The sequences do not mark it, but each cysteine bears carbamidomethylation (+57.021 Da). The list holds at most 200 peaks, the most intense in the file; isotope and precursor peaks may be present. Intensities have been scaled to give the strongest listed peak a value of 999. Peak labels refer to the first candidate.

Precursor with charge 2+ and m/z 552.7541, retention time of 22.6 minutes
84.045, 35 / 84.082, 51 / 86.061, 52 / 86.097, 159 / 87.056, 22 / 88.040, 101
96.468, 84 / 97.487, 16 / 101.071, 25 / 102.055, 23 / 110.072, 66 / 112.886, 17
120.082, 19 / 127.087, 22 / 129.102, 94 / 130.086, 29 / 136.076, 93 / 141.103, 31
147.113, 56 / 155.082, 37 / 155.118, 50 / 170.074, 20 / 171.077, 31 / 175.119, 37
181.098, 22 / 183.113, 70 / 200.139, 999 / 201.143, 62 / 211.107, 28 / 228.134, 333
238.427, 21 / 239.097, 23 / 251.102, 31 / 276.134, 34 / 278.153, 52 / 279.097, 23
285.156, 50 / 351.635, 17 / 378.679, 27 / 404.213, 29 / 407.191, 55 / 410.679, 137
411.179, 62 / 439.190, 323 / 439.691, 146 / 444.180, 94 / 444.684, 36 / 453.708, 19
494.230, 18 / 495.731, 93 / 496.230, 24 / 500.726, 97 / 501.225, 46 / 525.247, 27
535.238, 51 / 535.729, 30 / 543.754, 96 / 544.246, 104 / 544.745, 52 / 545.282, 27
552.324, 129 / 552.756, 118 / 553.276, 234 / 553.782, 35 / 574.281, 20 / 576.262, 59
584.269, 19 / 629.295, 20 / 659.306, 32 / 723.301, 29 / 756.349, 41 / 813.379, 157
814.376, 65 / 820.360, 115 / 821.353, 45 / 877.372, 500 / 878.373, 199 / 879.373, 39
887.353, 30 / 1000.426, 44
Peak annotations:
imm(E-H2O)	84.045
imm(K-NH3)	84.082
imm(L/I)	86.097
a(1)	87.056
imm(D)	88.040
imm(Q)	101.071
imm(E)	102.055
int. GP-CO	127.087
y(1)-H2O	129.102
y(1)-NH3	130.086
y(1)	147.113
int. GP	155.082
a(2)	200.139
a(2) 13C	201.143
b(2)-NH3	211.107
b(2)	228.134
b(3)	285.156
y(7)-CH4SO(2+)	378.679
y(3)	404.213
y(8)-CH4SO(2+)	407.191
y(7)(2+)	410.679
y(7)(2+) 13C	411.179
y(8)(2+)	439.190
y(8)(2+) 13C	439.691
y(9)(2+)	495.731
y(9)(2+) 13C	496.230
parent-H2O(2+)	543.754
parent-NH3(2+)	544.246
parent-NH3(2+) 13C	544.745
parent(2+)	552.756
y(5)	576.262
y(6)	723.301
y(7)-CH4SO	756.349
y(8)-CH4SO	813.379
y(8)-CH4SO 13C	814.376
y(7)	820.360
y(8)	877.372
y(8) 13C	878.373
y(8) 13C2	879.373
Proposed peptide: NIGPM(ox)GDQEK
How sure: secure, 99%
Next best: nothing close
Formula: C44H73N13O18S
Calculated monoisotopic mass: 1103.4917 Da
Mass error: +1.7 ppm
Intensity explained: 71%
Backbone bonds with an ion: 7 of 9
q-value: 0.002
From protein: Acetyl-CoA deacylase (WBGene00114723, A0A2A6B447)
Position in protein: 219-228
Precursor neutral mass: 1103.494 Da

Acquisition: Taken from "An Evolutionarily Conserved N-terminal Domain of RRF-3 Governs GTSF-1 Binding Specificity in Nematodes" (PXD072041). Organisms in this study: Caenorhabditis briggsae and Pristionchus pacificus. Recorded for this sample: material: whole animals (gravid adults); genotype: wild type; treatment: IgG control (rabbit IgG); time: adult; extract: immunoprecipitation. The enzyme used for digestion was trypsin. Instrument: Q Exactive Plus; fragmentation: HCD.